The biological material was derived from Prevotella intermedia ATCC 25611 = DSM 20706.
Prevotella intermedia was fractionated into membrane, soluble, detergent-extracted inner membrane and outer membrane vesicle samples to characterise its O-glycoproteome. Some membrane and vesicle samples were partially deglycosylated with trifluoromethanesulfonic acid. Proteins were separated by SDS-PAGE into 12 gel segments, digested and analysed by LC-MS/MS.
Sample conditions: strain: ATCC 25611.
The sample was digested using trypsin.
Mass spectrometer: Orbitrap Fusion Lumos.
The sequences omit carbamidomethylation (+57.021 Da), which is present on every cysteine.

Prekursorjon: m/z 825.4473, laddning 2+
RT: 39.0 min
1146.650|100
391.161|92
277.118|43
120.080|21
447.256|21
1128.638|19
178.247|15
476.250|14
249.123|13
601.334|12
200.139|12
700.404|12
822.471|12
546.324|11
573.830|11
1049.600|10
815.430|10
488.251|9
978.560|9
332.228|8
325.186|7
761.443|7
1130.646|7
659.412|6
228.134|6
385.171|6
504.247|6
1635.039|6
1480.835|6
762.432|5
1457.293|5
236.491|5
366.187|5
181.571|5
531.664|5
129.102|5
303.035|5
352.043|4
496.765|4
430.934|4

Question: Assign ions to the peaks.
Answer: y3 at 332.228, y4 at 447.256, y5 at 546.324, y6 at 659.412, y7 at 822.471, y9 at 978.560, y10 at 1049.600, y11 at 1146.650, y11++ at 573.830, b2 at 277.118, b3 at 391.161, b4 at 504.247, y1-H2O at 129.102, a2 at 249.123, a4 at 476.250, int(NL-CO) at 200.139, int(NL) at 228.134, int(NLP) at 325.186, int(PAGVY) at 488.251, int(PAGVYI) at 601.334, imm(F) at 120.080

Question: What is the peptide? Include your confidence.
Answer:
1. FENLPAGVYIVN[+0.9840]GKK: 99%

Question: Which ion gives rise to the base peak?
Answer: Peak at m/z 1146.650, assigned y11: the last 11 residues (PAGVYIVNGKK), charge 1+.